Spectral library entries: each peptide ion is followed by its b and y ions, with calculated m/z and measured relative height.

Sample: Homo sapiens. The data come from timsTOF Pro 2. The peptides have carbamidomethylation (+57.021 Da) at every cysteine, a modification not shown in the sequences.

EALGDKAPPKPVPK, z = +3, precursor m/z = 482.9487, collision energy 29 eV
```text
1. (244.1656 42) (y2)
2. (417.2658 90) (y8^2)
3. (440.2867 100) (y4)
4. (481.3133 84) (y9^2)
5. (567.3375 68) (y11^2)
6. (568.3817 54) (y5)
7. (614.3144 92) (b6)
8. (665.4344 78) (y6)
9. (685.3515 44) (b7)
10. (762.4872 88) (y7)
```

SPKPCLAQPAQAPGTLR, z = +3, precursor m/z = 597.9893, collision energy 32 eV
```text
1. (342.1809 100) (b6^2)
2. (589.8030 22) (b11^2)
3. (611.8488 96) (y12^2)
4. (614.3621 27) (y6)
5. (625.3215 44) (b12^2)
6. (702.3586 51) (b14^2)
7. (804.4379 69) (y15^2)
8. (979.5030 96) (b9)
```

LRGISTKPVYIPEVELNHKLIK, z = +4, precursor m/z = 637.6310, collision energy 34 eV
```text
1. (433.2845 20) (y7^2)
2. (440.2980 12) (b4)
3. (558.3322 27) (b10^2)
4. (614.8743 13) (b11^2)
5. (628.3777 21) (b6)
6. (638.4348 13) (y5)
7. (660.3877 100) (y11^2)
8. (752.4777 20) (y6)
9. (756.4727 13) (b7)
10. (865.5618 17) (y7)
11. (960.5695 16) (y16^2)
12. (994.6044 26) (y8)
13. (1093.6729 6) (y9)
14. (1115.6571 13) (b10)
15. (1319.7682 14) (y11)
```

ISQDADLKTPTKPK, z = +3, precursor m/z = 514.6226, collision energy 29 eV
```text
1. (244.1656 51) (y2)
2. (285.6841 49) (y5^2)
3. (372.2605 67) (y3)
4. (456.7975 75) (y8^2)
5. (473.3082 57) (y4)
6. (515.2460 26) (b5)
7. (549.8295 66) (y10^2)
8. (570.3610 99) (y5)
9. (607.3430 55) (y11^2)
10. (630.2729 52) (b6)
11. (671.3723 57) (y12^2)
12. (671.4086 100) (y6)
13. (714.8883 53) (y13^2)
14. (743.3570 33) (b7)
15. (799.5036 15) (y7)
16. (912.5877 36) (y8)
17. (1027.6146 22) (y9)
18. (1098.6517 12) (y10)
19. (1213.6787 25) (y11)
```

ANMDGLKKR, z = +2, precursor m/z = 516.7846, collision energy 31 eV
```text
1. (303.2139 86) (y2)
2. (431.3089 36) (y3)
3. (544.3929 17) (y4)
4. (601.4144 100) (y5)
5. (716.4413 95) (y6)
6. (847.4818 50) (y7)
7. (858.4502 8) (b8)
8. (961.5248 22) (y8)
```

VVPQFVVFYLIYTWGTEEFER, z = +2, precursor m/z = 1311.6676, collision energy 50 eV
```text
1. (580.2725 100) (y4)
2. (670.3923 50) (b6)
3. (769.4607 39) (b7)
4. (810.3629 41) (y6)
5. (1053.4636 26) (y8)
6. (1154.5112 43) (y9)
7. (1317.5746 19) (y10)
```

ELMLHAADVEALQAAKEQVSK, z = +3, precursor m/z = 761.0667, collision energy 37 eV
```text
1. (234.1448 28) (y2)
2. (243.1339 38) (b2)
3. (333.2133 45) (y3)
4. (374.1744 85) (b3)
5. (395.2269 38) (y7^2)
6. (430.7455 41) (y8^2)
7. (441.2129 71) (b8^2)
8. (461.2718 63) (y4)
9. (490.7471 38) (b9^2)
10. (494.7747 93) (y9^2)
11. (551.3168 66) (y10^2)
12. (555.2684 81) (b10^2)
13. (586.8353 29) (y11^2)
14. (590.3144 39) (y5)
15. (590.7870 42) (b11^2)
16. (624.3174 44) (b5)
17. (647.3290 36) (b12^2)
18. (651.3566 44) (y12^2)
19. (695.3545 42) (b6)
20. (700.8908 46) (y13^2)
21. (711.3583 61) (b13^2)
22. (718.4094 53) (y6)
23. (746.8768 50) (b14^2)
24. (758.4043 44) (y14^2)
25. (766.3916 23) (b7)
26. (782.3954 10) (b15^2)
27. (789.4465 44) (y7)
28. (793.9229 42) (y15^2)
29. (829.4414 22) (y16^2)
30. (846.4429 24) (b16^2)
31. (860.4836 100) (y8)
32. (881.4186 21) (b8)
33. (897.9709 60) (y17^2)
34. (910.9642 35) (b17^2)
35. (954.5129 10) (y18^2)
36. (974.9935 39) (b18^2)
37. (980.4870 13) (b9)
38. (988.5422 36) (y9)
39. (1020.0331 52) (y19^2)
40. (1068.0437 35) (b20^2)
41. (1101.6262 9) (y10)
42. (1109.5295 21) (b10)
43. (1172.6633 12) (y11)
44. (1180.5667 37) (b11)
45. (1293.6508 19) (b12)
46. (1301.7059 22) (y12)
47. (1400.7744 27) (y13)
```

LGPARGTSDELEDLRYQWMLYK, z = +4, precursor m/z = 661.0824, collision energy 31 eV
```text
1. (268.1656 32) (b3)
2. (310.1761 91) (y2)
3. (423.2602 28) (y3)
4. (492.7409 14) (b10^2)
5. (516.2546 74) (y7^2)
6. (594.3051 30) (y8^2)
7. (650.8472 67) (y9^2)
8. (671.3177 28) (b13^2)
9. (708.3607 32) (y10^2)
10. (740.4050 67) (b8)
11. (772.8820 100) (y11^2)
12. (829.4240 50) (y12^2)
13. (855.4319 30) (b9)
14. (951.4587 55) (y14^2)
15. (951.4713 89) (b17^2)
16. (984.4745 29) (b10)
17. (994.9747 61) (y15^2)
18. (1031.5020 14) (y7)
19. (1074.0093 59) (y17^2)
20. (1110.0311 30) (b19^2)
```

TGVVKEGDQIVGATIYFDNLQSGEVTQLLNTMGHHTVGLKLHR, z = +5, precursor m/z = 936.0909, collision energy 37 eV
```text
1. (357.2133 10) (b4)
2. (425.2619 10) (y3)
3. (457.7325 36) (b9^2)
4. (462.2929 18) (y8^2)
5. (514.2745 31) (b10^2)
6. (530.8223 46) (y9^2)
7. (563.8088 56) (b11^2)
8. (592.3195 100) (b12^2)
9. (599.3518 18) (y10^2)
10. (614.3508 40) (b6)
11. (627.8381 56) (b13^2)
12. (666.4410 9) (y5)
13. (678.3619 34) (b14^2)
14. (723.4624 28) (y6)
15. (743.9066 19) (y13^2)
16. (786.3992 40) (b8)
17. (800.9281 9) (y14^2)
18. (914.4578 39) (b9)
19. (947.4833 38) (b18^2)
20. (978.0414 21) (y17^2)
21. (1027.5419 43) (b10)
22. (1028.5653 87) (y18^2)
23. (1060.6375 10) (y9)
24. (1078.0995 59) (y19^2)
25. (1126.6102 33) (b11)
26. (1142.6207 22) (y20^2)
27. (1183.6317 9) (b12)
28. (1214.6476 73) (y22^2)
29. (1254.6688 29) (b13)
30. (1278.6768 32) (y23^2)
31. (1355.7166 22) (b14)
32. (1449.7538 19) (y26^2)
33. (1523.2880 29) (y27^2)
34. (1600.8489 22) (y14)
```